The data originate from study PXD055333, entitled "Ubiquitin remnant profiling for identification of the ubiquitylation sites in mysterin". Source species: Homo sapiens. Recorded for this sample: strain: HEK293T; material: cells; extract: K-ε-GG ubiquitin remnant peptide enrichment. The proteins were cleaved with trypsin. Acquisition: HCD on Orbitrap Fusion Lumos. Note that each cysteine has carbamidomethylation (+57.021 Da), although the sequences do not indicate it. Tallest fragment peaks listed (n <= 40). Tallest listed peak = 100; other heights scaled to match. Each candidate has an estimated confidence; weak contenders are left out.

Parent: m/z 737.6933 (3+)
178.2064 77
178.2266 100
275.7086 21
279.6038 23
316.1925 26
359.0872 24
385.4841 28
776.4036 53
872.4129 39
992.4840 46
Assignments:
mz,ion
776.4036,y7
872.4129,y17++
Sequence: VAPAEPQEAPDSTAAGGSASK[GG]R
Chance of being right: 0.60